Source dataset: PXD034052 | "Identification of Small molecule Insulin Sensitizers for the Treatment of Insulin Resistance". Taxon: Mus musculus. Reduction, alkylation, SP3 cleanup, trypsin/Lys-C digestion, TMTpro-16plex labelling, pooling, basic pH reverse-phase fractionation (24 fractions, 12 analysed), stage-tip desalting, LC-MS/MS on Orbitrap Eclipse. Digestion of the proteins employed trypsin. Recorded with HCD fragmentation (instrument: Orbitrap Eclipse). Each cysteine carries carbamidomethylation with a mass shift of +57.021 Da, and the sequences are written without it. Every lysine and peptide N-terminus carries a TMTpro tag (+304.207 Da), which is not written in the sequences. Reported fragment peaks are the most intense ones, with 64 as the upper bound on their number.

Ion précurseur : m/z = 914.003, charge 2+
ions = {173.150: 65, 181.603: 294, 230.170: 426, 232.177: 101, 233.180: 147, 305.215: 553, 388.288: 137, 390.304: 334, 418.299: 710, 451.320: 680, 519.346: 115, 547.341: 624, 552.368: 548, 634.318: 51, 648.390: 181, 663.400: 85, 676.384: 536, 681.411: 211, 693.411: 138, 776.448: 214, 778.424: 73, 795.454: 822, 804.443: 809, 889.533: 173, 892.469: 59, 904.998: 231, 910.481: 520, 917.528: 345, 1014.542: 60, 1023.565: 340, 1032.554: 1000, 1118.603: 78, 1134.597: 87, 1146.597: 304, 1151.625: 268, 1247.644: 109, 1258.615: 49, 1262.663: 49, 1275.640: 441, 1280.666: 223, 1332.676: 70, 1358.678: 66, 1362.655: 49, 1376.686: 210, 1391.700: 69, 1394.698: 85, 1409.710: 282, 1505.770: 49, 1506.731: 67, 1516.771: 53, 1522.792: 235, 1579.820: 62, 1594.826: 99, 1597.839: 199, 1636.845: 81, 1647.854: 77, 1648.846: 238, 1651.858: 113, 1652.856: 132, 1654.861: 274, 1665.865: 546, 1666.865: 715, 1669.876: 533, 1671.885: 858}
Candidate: LEEQLDNETK - 0.99
Mods: only the fixed ones | Chemical formula: C66[13C]14H133N15[15N]4O28 | Calculated monoisotopic mass: 1825.9919 Da | Share of listed intensity explained: 66% | Cleavages seen: 9 of 9 | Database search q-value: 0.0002 | Precursor neutral mass: 1825.991 Da | Termini: one end was not made by the enzyme | Residues the ladder does not order: none
Matched peaks: 305.215 [whole tag] | 390.304 [a1+] | 418.299 [b1+] | 451.320 [y1+] | 519.346 [a2+] | 547.341 [b2+] | 552.368 [y2+] | 648.390 [a3+] | 663.400 [y3-H2O+] | 676.384 [b3+] | 681.411 [y3+] | 776.448 [a4+] | 778.424 [y4-NH3+] | 795.454 [y4+] | 804.443 [b4+] | 889.533 [a5+] | 892.469 [y5-H2O+] | 904.998 [p-H2O++] | 910.481 [y5+] | 917.528 [b5+] | 1014.542 [b6-H2O+] | 1023.565 [y6+] | 1032.554 [b6+] | 1118.603 [a7+] | 1134.597 [y7-NH3+] | 1146.597 [b7+] | 1151.625 [y7+] | 1247.644 [a8+] | 1258.615 [b8-NH3+] | 1262.663 [y8-H2O+] | 1275.640 [b8+] | 1280.666 [y8+] | 1358.678 [b9-H2O+] | 1376.686 [b9+] | 1391.700 [y9-H2O+] | 1409.710 [y9+]